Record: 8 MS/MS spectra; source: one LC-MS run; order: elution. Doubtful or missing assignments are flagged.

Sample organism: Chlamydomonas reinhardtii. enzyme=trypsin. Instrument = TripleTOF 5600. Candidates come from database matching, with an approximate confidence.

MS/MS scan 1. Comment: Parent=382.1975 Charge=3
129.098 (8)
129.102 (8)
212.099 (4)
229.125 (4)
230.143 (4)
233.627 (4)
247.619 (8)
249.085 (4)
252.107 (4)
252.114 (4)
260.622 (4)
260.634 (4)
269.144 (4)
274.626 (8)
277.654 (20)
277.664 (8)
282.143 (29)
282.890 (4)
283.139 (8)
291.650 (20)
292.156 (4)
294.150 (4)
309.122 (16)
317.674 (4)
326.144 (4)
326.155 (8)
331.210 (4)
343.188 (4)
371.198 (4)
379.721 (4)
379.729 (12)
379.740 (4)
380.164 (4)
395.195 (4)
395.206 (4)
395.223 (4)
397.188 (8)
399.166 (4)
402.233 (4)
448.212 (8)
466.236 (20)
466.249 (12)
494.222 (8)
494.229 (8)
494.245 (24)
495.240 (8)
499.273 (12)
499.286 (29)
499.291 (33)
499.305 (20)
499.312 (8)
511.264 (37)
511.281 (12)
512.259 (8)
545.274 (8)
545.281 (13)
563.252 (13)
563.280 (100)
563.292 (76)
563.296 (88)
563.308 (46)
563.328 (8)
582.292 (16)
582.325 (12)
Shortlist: {"GKPNNAPATM[Oxidation]K": "fairly confident"}
Formula: C47H81N15O16S
Peak labels: {"y1-H2O": 129.102, "b5-NH3++": 247.619, "y5++": 282.143, "b6-NH3++": 283.139, "b6++": 291.650, "y2": 294.150, "PNN internal": 326.144, "y3": 395.195, "y4-CH4SO": 402.233, "y4": 466.236, "b5-NH3": 494.229, "y5-CH4SO": 499.286, "b5": 511.264, "y5-H2O": 545.274, "y5": 563.292, "b6": 582.292}

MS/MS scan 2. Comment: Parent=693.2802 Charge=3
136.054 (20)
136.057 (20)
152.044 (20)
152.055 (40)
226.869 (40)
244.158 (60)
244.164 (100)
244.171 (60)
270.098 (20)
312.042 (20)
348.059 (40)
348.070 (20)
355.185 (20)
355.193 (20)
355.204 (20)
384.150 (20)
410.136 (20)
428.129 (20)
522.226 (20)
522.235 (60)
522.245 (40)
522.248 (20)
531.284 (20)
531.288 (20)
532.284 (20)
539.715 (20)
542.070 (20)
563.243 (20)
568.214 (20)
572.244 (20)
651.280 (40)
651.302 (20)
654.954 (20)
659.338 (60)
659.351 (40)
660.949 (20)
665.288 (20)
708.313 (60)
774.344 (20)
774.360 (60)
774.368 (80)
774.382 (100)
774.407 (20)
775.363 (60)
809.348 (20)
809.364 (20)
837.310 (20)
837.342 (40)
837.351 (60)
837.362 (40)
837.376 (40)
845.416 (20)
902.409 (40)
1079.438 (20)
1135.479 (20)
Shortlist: {"SRYDEGEGS[Phospho]DGADGASAEPK": "fairly confident"}
Formula: C79H121N24O40P
Peak labels: {"y2": 244.164, "y3-H2O": 355.193, "b4": 522.235, "y5": 531.284, "b10-H3PO4++": 539.715, "b11-H3PO4++": 568.214, "y13-H3PO4++": 572.244, "b5": 651.280, "y7": 659.338, "y15-H3PO4++": 665.288, "b6": 708.313, "y8": 774.360, "a7": 809.348, "b7": 837.342, "y9": 845.416, "y10": 902.409}

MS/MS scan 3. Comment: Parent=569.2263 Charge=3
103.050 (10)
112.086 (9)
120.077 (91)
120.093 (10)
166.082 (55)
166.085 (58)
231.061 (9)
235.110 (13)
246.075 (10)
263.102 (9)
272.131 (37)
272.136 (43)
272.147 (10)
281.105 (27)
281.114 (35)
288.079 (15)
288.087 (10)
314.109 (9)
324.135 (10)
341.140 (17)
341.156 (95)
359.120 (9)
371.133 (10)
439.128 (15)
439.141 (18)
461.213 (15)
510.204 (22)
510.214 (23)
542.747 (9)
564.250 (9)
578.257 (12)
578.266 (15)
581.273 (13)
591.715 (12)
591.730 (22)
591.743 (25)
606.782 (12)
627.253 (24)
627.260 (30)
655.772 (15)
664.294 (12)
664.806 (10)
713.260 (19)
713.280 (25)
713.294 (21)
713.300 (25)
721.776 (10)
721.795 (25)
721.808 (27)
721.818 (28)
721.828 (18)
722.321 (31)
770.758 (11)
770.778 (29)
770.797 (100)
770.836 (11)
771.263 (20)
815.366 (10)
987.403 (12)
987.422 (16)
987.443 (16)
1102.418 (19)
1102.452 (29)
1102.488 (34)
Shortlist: {"RDS[Phospho]PPRDDYAGDDF": "confident"}
Formula: C68H97N20O30P
Peak labels: {"R-NH3 immonium": 112.086, "y1": 166.085, "y2-H2O": 263.102, "b2": 272.136, "y2": 281.114, "b3-H3PO4": 341.156, "AGDD internal": 359.120, "b3": 439.128, "b8-H3PO4++": 461.213, "b8++": 510.204, "b9-H3PO4++": 542.747, "b10-H3PO4++": 578.266, "PPRDD internal": 581.273, "b9++": 591.730, "b11-H3PO4++": 606.782, "b10++": 627.253, "b11++": 655.772, "b12-H3PO4++": 664.294, "b12++": 713.280, "b13-H3PO4++": 721.795, "b13++": 770.797}

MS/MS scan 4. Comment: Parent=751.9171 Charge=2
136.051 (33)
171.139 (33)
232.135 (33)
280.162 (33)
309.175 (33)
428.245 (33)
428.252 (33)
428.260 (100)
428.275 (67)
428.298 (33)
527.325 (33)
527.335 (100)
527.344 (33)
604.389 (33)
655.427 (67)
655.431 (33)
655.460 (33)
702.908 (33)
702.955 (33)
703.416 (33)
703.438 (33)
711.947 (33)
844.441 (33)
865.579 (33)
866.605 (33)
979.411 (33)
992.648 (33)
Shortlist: {"VVNTGS[Phospho]PIKVPVGR": "tentative", "VVNT[Phospho]GSPIKVPVGR": "doubtful"}
Peak labels (best match): {"y4": 428.260, "y5": 527.335, "y6": 655.427, "p-H3PO4++": 702.908, "p-H3PO4++ 13C": 703.416, "y8": 865.579}

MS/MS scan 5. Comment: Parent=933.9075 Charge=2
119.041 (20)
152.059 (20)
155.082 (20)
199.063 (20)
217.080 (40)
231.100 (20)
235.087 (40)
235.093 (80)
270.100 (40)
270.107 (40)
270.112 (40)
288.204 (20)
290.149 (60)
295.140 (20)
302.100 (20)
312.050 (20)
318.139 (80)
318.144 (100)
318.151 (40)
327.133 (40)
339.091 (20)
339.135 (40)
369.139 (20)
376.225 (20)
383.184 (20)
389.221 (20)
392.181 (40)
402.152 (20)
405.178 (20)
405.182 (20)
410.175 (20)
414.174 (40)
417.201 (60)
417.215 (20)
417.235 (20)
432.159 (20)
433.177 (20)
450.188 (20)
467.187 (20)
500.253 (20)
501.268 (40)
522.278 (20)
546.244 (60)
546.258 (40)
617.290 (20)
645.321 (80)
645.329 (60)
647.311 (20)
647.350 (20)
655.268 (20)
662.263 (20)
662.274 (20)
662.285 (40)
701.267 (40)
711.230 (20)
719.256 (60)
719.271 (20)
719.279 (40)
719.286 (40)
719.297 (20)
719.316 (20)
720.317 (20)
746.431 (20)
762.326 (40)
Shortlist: {"LDPGYVTEDSAGPDGSASE": "fairly confident"}
Formula: C77H115N19O35
Peak labels: {"y2-H2O": 217.080, "y2": 235.093, "y5": 450.188, "b5": 546.258, "b6": 645.321, "y7": 662.263, "y8-H2O": 701.267, "y8": 719.286}

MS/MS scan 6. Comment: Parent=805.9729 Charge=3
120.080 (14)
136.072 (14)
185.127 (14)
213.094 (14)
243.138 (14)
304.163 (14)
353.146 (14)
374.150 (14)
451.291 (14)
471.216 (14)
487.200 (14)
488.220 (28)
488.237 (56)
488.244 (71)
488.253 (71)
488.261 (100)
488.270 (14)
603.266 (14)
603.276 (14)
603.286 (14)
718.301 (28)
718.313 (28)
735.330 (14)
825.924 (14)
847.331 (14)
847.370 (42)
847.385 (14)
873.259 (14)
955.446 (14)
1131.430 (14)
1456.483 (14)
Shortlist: {"IYEVS[Phospho]DS[Phospho]EDEELEDDPSER": "doubtful", "IY[Phospho]EVS[Phospho]DSEDEELEDDPSER": "doubtful", "IY[Phospho]EVSDS[Phospho]EDEELEDDPSER": "doubtful"}
Peak labels (best match): {"y2": 304.163, "y4-NH3": 471.216, "DEEL internal": 487.200, "y4": 488.244, "y5": 603.276, "y6": 718.301, "y7": 847.331}

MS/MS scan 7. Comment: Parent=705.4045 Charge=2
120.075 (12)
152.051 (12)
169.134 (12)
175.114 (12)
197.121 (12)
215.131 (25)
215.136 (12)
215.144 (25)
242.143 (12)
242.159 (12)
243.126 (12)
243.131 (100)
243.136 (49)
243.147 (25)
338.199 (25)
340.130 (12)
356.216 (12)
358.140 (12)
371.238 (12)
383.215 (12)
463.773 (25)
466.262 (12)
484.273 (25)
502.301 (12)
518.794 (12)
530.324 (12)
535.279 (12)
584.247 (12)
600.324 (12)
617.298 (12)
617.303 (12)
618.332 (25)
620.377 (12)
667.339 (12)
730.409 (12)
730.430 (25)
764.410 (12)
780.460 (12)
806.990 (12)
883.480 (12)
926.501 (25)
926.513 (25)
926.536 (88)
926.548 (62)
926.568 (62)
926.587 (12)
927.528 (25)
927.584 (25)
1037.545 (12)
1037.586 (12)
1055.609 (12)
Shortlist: {"ELIQPVLDNQLK": "fairly confident"}
Formula: C63H108N16O20
Peak labels: {"a2": 215.136, "b2": 243.136, "b3": 356.216, "DNQ internal": 358.140, "y3-NH3": 371.238, "y8++": 463.773, "b4-H2O": 466.262, "b4": 484.273, "y4": 502.301, "y9-H2O++": 518.794, "y6": 730.409, "y8": 926.536, "y9-NH3": 1037.545}

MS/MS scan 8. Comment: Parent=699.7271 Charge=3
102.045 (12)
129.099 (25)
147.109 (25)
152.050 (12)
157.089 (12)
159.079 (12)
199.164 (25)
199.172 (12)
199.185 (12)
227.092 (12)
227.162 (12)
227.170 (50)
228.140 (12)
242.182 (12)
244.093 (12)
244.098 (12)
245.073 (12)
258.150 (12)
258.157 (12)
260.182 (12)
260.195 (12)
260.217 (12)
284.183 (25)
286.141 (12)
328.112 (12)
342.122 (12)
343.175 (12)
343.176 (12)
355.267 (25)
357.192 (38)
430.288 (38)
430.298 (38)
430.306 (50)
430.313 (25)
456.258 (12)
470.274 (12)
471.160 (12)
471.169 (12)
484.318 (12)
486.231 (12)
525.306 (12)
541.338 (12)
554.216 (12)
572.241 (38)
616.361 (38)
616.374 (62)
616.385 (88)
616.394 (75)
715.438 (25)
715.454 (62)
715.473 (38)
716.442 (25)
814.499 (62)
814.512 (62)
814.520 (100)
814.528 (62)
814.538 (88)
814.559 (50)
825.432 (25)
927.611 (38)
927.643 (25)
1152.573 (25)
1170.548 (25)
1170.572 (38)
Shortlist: {"IIGVTDPEDETLVVWGILK": "fairly confident"}
Formula: C97H157N21O30
Peak labels: {"a2": 199.185, "y2": 260.195, "VWG internal": 343.176, "WGI internal": 357.192, "y4": 430.306, "b5": 484.318, "y5": 616.385, "y6": 715.454, "y7": 814.520, "b8": 825.432, "y8": 927.611, "b11": 1170.548}